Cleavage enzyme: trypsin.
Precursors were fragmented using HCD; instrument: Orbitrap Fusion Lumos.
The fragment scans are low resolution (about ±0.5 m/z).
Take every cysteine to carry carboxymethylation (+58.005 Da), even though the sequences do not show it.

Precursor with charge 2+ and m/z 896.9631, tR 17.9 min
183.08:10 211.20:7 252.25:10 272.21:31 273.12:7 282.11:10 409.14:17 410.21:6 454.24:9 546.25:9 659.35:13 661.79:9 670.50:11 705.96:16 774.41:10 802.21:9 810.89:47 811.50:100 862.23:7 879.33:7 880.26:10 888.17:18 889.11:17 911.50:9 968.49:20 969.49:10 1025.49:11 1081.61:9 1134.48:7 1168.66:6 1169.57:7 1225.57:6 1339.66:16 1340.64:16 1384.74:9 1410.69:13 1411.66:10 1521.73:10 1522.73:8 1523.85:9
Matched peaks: 272.21 y2 +PR, 409.14 y3 +H, 546.25 y4 +H, 659.35 y5 +I, 774.41 y6 +D, 911.50 y7 +H, 968.49 y8 +G, 1081.61 y9 +L, 1168.66 y10 +S, 1225.57 y11 +G, 1339.66 y12 +N, 670.50 y12²⁺, 1410.69 y13 +A, 705.96 y13²⁺, 1523.85 y14 +I, 810.89 y15²⁺ +P, 454.24 b5, 1134.48 b12, 1384.74 b14 +IH, 1521.73 b15 +H, 252.25 b3-H2O, 888.17 parent-H2O²⁺, 410.21 y3 M+1, 969.49 y8 M+1, 1340.64 y12 M+1, 1411.66 y13 M+1, 1522.73 b15 M+1
Possible sequences:
1) ATPIANGSLGHDIHHPR: firm, 99%
Modified residues: none; Formula: C77H121N27O23; Calculated mass: 1791.9129 Da; Explained intensity: 63%; Peptide ends: one end was not made by the enzyme; Residues whose order the peaks leave open: A1-T2, P16-R17